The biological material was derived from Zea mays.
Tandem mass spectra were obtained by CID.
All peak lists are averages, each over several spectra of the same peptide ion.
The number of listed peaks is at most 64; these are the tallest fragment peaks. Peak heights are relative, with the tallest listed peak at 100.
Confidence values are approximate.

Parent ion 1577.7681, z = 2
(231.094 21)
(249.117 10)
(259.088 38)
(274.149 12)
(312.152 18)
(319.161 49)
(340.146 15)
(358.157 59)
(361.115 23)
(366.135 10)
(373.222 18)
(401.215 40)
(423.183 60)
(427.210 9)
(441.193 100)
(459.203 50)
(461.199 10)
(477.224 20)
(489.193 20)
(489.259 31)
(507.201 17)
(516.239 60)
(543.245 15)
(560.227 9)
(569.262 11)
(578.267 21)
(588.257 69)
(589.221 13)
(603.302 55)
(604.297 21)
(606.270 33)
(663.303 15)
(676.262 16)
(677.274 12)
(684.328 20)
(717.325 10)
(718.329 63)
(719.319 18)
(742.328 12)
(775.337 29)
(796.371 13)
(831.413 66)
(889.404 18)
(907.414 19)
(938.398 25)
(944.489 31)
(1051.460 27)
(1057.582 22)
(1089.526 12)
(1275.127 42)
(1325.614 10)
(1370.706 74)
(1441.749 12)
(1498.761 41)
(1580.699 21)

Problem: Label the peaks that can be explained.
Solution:
ion	m/z
y(3)	319.16
y(5)	489.26
y(6)	603.30
y(7)	718.33
y(8)	831.41
y(9)	944.49
y(10)	1057.58
y(13)	1370.71
y(14)	1441.75
y(15)	1498.76
y(24)^2	1275.13
b(2)	259.09
b(3)	358.16
b(4)	459.20
b(5)	606.27
b(8)	907.41
b(3)-18	340.15
b(4)-18	441.19
b(5)-18	588.26
b(7)-18	742.33
b(8)-18	889.40
a(2)	231.09
int TF	249.12
int PGFV	401.22
int PSEL	427.21
int EVTF	477.22
int PGFVD	516.24
int PGFVDC[+57.0215]	676.26
y(6) M+1	604.30
int PGFVDC[+57.0215] M+1	677.27

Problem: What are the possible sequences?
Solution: EEVTFPGFVDC[+57.0215]VYLGAPSELILDNGLGDK, probability 0.99

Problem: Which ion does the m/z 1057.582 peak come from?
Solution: The m/z 1057.582 peak is y(10), meaning the last 10 residues (LILDNGLGDK), charge 1+.